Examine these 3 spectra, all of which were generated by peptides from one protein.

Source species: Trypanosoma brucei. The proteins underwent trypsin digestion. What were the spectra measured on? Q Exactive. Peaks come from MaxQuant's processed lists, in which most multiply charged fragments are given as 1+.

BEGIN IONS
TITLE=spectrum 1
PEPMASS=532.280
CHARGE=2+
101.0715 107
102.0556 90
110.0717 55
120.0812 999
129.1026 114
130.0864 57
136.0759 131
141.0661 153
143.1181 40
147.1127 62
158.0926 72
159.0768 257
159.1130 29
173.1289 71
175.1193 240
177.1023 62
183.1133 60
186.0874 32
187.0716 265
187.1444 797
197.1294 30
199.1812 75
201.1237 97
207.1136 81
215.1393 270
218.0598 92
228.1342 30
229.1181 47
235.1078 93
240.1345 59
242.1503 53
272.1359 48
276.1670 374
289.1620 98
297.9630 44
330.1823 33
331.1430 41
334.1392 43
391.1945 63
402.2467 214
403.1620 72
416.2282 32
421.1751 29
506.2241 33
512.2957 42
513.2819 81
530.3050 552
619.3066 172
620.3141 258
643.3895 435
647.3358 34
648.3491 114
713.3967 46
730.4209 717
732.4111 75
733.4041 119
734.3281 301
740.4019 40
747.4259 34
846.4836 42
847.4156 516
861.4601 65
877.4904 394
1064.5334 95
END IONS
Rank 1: GEFSIQLNR [99%]
Interpreted peaks:
175.1193  y(1)
289.1620  y(2)
402.2467  y(3)
530.3050  y(4)
643.3895  y(5)
730.4209  y(6)
877.4904  y(7)
187.0716  b(2)
334.1392  b(3)
421.1751  b(4)
158.0926  y(1)-NH3
272.1359  y(2)-NH3
512.2957  y(4)-H2O
513.2819  y(4)-NH3
713.3967  y(6)-NH3
403.1620  b(4)-H2O
159.0768  a(2)
173.1289  SI-CO internal
183.1133  SI-H2O internal
201.1237  SI internal
207.1136  FS-CO internal
228.1342  LN internal
235.1078  FS internal
242.1503  IQ internal
101.0715  imm(Q)
102.0556  imm(E)
120.0812  imm(F)

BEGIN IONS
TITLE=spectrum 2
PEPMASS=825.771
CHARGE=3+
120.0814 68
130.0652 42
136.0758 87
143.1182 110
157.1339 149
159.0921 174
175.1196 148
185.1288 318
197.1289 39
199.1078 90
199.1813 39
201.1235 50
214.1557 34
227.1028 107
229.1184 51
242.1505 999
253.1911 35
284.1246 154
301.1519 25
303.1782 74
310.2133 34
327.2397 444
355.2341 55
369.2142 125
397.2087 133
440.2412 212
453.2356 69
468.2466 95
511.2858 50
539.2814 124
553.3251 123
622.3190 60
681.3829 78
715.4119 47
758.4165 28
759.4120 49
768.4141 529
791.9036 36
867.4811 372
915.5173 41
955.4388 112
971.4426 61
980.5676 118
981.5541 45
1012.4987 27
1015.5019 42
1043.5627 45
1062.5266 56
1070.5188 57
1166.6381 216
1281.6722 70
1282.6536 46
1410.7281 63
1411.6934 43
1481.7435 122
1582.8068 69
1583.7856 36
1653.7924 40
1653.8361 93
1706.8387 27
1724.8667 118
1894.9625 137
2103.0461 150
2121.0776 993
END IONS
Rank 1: LAGLPEGLAATAEDWLVSQLHQR [99%]
Interpreted peaks:
175.1196  y(1)
303.1782  y(2)
440.2412  y(3)
553.3251  y(4)
681.3829  y(5)
768.4141  y(6)
867.4811  y(7)
980.5676  y(8)
1166.6381  y(9)
1281.6722  y(10)
1410.7281  y(11)
1481.7435  y(12)
1582.8068  y(13)
791.9036  y(13)(2+)
1653.8361  y(14)
1724.8667  y(15)
1894.9625  y(17)
2121.0776  y(19)
185.1288  b(2)
242.1505  b(3)
355.2341  b(4)
2103.0461  y(19)-H2O
157.1339  a(2)
214.1557  a(3)
327.2397  a(4)
199.1078  PE-CO internal
227.1028  PE internal
284.1246  PEG internal
397.2087  GLPE internal
468.2466  PEGLA internal
539.2814  PEGLAA internal
159.0921  imm(W)

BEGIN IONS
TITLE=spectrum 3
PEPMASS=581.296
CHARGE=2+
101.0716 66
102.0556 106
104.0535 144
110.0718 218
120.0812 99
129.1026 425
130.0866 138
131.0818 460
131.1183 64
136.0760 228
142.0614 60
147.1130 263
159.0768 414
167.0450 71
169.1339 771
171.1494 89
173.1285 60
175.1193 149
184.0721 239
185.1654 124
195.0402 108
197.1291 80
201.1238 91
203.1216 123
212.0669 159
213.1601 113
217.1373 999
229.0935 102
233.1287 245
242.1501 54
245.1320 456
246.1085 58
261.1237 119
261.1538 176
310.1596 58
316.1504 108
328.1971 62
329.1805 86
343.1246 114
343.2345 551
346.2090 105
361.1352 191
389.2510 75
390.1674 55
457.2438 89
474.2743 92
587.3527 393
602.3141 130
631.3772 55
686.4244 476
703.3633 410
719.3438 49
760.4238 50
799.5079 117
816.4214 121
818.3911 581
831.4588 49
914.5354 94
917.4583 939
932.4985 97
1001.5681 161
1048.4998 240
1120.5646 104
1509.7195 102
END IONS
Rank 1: IMVDTGSDPVK [99%]
Interpreted peaks:
147.1130  y(1)
343.2345  y(3)
602.3141  y(6)
703.3633  y(7)
818.3911  y(8)
917.4583  y(9)
1048.4998  y(10)
245.1320  b(2)
129.1026  y(1)-H2O
130.0866  y(1)-NH3
217.1373  a(2)
246.1085  TGS internal
316.1504  VDT internal
361.1352  DTGS internal
104.0535  imm(M)

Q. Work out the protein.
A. CYTH domain-containing protein (Tb10.61.1110, Q387X8).

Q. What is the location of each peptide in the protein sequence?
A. GEFSIQLNR (506-514), IMVDTGSDPVK (515-525), LAGLPEGLAATAEDWLVSQLHQR (561-583).

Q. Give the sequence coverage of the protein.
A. 43 of the 605 residues, or 7%.